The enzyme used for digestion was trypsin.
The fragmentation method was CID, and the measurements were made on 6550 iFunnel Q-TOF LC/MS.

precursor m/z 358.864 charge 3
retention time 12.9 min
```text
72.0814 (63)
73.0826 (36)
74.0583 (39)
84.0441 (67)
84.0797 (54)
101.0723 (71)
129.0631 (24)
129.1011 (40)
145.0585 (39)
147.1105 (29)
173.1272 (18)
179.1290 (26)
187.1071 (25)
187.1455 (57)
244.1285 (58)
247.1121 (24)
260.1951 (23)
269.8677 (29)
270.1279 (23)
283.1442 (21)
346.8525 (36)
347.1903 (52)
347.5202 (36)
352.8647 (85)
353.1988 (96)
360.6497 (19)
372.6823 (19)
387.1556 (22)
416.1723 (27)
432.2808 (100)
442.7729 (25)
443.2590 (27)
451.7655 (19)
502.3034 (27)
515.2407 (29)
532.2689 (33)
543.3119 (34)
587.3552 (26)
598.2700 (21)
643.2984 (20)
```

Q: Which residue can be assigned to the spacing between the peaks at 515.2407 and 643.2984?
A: The difference is 128.0577, which corresponds to glutamine (Q), residue mass 128.0586.

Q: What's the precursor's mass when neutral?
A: 1073.570 Da, where the mass equals 3 times (m/z − 1.00728).

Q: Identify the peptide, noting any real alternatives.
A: GDKDVQTAIK
ID confidence: 0.99
Runners-up: n/a

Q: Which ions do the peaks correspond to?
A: 72.0814 = immonium V | 74.0583 = y1(2+) | 84.0441 = immonium Q-NH3 | 84.0797 = immonium K-NH3 | 129.1011 = y1-H2O | 145.0585 = a2 | 147.1105 = y1 | 260.1951 = y2 | 352.8647 = prec-H2O(3+) | 353.1988 = prec-H2O(3+) iso1 | 372.6823 = b7(2+) | 416.1723 = b4 | 432.2808 = y4 | 443.2590 = y8-NH3(2+) | 451.7655 = y8(2+) | 515.2407 = b5 | 543.3119 = y5-NH3 | 643.2984 = b6